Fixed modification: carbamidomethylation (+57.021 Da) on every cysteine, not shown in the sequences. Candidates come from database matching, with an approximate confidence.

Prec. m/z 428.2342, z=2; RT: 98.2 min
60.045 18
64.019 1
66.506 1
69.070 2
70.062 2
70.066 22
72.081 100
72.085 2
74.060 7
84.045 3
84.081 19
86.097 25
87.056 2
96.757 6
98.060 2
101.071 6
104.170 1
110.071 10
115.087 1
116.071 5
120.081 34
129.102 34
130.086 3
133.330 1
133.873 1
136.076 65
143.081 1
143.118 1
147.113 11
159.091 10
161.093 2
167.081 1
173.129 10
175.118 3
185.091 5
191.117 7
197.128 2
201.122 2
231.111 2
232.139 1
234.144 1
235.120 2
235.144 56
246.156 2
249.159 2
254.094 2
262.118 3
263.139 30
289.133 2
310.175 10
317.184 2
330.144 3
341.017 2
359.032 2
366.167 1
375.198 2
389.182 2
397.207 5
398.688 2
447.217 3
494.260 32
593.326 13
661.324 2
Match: VYVPSYK (0.98)
Formula: C42H62N8O11; Precursor mass error: +0.0 ppm; Bond coverage: 5 of 6; Source protein: Glycosyl hydrolase family 13 catalytic domain-containing protein (TRIADDRAFT_51166, B3SCR2); Measured neutral mass: 854.454 Da
Peak assignments:
  60.05 immonium S
  70.07 immonium P
  72.08 immonium V
  84.08 immonium K-NH3
  129.10 y1-H2O
  130.09 y1-NH3
  136.08 immonium Y
  147.11 y1
  167.08 PS-H2O internal
  185.09 PS internal
  197.13 VP internal
  235.14 a2
  263.14 b2
  310.18 y2
  397.21 y3
  494.26 y4
  593.33 y5

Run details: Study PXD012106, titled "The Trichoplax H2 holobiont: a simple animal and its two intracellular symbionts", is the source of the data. The sample derives from Trichoplax sp. H2. Experimental condition: material: whole animals. Proteins were proteolysed with trypsin. These are HCD spectra acquired on Q Exactive.